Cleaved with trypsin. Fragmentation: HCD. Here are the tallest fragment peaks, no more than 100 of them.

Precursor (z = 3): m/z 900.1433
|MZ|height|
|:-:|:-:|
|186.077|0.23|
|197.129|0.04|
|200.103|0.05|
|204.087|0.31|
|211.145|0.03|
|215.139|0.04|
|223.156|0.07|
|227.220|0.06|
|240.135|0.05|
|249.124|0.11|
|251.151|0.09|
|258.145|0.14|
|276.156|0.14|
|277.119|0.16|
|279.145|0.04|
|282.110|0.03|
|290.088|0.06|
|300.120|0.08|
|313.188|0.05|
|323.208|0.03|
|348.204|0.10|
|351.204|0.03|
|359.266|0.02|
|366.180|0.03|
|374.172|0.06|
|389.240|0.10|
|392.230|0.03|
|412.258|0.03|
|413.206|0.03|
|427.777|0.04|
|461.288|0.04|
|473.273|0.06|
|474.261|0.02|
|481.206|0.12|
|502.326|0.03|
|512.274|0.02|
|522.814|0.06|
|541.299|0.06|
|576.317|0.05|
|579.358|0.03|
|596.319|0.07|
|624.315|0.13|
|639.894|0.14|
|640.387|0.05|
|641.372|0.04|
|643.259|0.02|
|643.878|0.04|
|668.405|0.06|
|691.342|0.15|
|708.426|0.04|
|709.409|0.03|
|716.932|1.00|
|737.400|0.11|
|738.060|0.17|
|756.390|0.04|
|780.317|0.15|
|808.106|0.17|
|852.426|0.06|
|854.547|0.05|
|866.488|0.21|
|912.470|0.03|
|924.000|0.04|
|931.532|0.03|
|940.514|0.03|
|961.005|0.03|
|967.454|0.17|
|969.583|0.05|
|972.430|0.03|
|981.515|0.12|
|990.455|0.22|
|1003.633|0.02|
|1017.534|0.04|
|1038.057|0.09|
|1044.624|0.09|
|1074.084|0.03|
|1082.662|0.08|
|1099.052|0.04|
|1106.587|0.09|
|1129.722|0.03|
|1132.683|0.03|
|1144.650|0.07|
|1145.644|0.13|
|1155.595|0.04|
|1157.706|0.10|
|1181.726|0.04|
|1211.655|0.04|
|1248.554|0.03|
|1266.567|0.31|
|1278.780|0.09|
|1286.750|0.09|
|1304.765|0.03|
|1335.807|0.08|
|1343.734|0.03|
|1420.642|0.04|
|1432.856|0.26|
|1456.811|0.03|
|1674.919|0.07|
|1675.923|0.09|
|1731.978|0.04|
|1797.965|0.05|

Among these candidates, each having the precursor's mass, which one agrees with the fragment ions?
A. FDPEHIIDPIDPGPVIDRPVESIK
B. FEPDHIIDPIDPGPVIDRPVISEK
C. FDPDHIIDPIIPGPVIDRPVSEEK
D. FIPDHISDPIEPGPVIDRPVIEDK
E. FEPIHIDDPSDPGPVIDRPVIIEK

Result: E, FEPIHIDDPSDPGPVIDRPVIIEK. Matched b and y ions stand at 5 for A, 9 for B, 1 for C, 0 for D and 31 for E.

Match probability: 0.99
Assignments: 716.932 y13++; 1266.567 b11; 1432.856 y13; 866.488 y16++; 808.106 y22+++; 967.454 b8; 277.119 b2; 691.342 internal PIHIDD; 276.156 y2; 258.145 y2-H2O; 639.894 y11++; 624.315 b5; 981.515 y18++; 481.206 internal HIDD; 737.400 b6; 249.124 a2; 348.204 internal PIH; 389.240 y3; 1106.587 y20++; 1038.057 y19++; 1278.780 y11; 251.151 internal IH; 300.120 internal DPS; 1082.662 y9; 1335.807 y12; 596.319 a5; 223.156 internal IH-CO; 668.405 y12++; 374.172 b3; 852.426 b7; 576.317 internal PIHID; 969.583 y8; 854.547 y7; 1155.595 b21++; 1420.642 b13; 461.288 internal PIHI; 924.000 y17++; 427.777 y7++; 197.129 internal PV; 1731.978 y16; 1211.655 y22++; 1181.726 y10; 1099.052 b20++; 351.204 internal PGPV; 1248.554 b11-H2O; 502.326 y4; 366.180 internal HID; 211.145 internal PI; 709.409 a6; 282.110 internal DPS-H2O